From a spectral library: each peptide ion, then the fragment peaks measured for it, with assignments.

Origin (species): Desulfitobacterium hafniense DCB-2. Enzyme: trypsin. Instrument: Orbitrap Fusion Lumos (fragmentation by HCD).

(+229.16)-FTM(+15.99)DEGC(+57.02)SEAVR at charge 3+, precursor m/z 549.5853
peak 102.055 / 261 <imm(E)>
peak 120.081 / 173 <imm(F)>
peak 133.044 / 183 <imm(C(cam))>
peak 136.076 / 110
peak 159.077 / 153
peak 175.120 / 720 <y(1)>
peak 178.254 / 137
peak 217.083 / 182 <int(SE)>
peak 230.171 / 418 <intact tag>
peak 245.078 / 153 <int(DE)>
peak 274.104 / 223
peak 274.188 / 118 <y(2)>
peak 288.120 / 177 <int(SEA)>
peak 304.161 / 153
peak 345.226 / 494 <y(3)>
peak 349.245 / 108 <a(1)>
peak 376.277 / 241
peak 377.240 / 371 <b(1)>
peak 403.201 / 123
peak 434.262 / 194
peak 443.283 / 263
peak 460.278 / 460 <b(2)-H2O>
peak 474.269 / 330 <y(4)>
peak 478.288 / 741 <b(2)>
peak 533.269 / 301
peak 556.367 / 150
peak 561.301 / 850 <y(5)>
peak 589.351 / 111
peak 625.324 / 284 <b(3)>
peak 675.380 / 118
peak 676.352 / 526 <b(4)-CH4SO>
peak 676.384 / 136
peak 677.386 / 187
peak 721.331 / 379 <y(6)>
peak 740.351 / 448 <b(4)>
peak 778.353 / 999 <y(7)>
peak 823.452 / 115
peak 824.454 / 172
peak 889.385 / 138 <y(8)-H2O>
peak 939.482 / 115
Estimated confidence: almost certain, 99%